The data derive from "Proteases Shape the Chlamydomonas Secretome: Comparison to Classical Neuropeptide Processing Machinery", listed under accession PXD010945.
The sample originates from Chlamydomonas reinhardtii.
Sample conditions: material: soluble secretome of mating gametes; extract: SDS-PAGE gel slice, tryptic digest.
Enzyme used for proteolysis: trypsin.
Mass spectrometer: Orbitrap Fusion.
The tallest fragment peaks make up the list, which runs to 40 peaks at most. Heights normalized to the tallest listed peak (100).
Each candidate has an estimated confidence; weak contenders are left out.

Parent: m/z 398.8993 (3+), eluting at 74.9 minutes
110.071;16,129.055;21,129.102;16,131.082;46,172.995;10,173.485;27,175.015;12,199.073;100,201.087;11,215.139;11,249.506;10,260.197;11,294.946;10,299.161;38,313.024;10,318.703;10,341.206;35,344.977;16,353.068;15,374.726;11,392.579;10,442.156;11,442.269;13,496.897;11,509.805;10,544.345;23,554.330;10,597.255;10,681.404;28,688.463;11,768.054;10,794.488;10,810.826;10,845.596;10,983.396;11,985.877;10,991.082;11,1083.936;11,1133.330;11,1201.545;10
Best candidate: SAELLHGLNIK (99%)
Mods: none
Monoisotopic mass: 1193.6768 Da
Backbone bonds with an ion: 5 of 10
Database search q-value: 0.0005
Source protein: DNA ligase (NAD(+)) (CHLRE_06g294200v5, A0A2K3DQM5)
Protein's organism: Chlamydomonas reinhardtii
Neutral mass: 1193.676 Da
Peak identities:
| m/z | ion |
|---|---|
| 110.071 | H immonium |
| 129.102 | y1-18 |
| 131.082 | a2 |
| 260.197 | y2 |
| 341.206 | y6(2+) |
| 509.805 | y9-18(2+) |
| 544.345 | y5 |
| 554.330 | y10(2+) |
| 681.404 | y6 |
| 794.488 | y7 |